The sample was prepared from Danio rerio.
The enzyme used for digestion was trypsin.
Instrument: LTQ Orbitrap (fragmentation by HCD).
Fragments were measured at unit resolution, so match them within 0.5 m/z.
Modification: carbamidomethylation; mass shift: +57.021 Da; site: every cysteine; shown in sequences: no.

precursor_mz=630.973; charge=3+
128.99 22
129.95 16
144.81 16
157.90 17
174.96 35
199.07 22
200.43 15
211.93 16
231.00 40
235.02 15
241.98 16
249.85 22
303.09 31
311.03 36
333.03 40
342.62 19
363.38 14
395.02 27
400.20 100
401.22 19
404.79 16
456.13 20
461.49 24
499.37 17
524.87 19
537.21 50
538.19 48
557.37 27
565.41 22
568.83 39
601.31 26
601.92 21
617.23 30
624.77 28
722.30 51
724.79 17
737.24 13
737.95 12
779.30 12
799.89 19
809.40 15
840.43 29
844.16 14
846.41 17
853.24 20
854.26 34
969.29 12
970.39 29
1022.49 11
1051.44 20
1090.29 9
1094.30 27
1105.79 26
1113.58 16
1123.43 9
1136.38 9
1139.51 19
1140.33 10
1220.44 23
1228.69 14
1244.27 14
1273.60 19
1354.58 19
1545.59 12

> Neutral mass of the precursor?
With 1.00728 as the proton mass, (m/z − 1.00728) × 3 = 1889.897 Da.

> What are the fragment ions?
174.96	y1
303.09	y2
400.20	y3
537.21	y4
333.03	y5++
722.30	y6
1051.44	y9
854.26	y15++
601.92	y16+++
241.98	b3
363.38	b7++
840.43	b8
969.29	b9
1354.58	b13
737.24	b14-H2O++
401.22	y3 M+1

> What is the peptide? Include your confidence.
SPGTRPEDEAEGKHPQR, 99%

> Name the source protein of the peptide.
Solute carrier family 6 member 6b isoform X1 (slc6a6b, A0AC58IEX0), residues 29 to 45.

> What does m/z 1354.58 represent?
mz=1354.58; ion=b13; description=the first 13 residues (SPGTRPEDEAEGK), charge 1+

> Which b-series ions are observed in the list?
b3, b7, b8, b9 and b13.

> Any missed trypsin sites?
1 missed, following K13.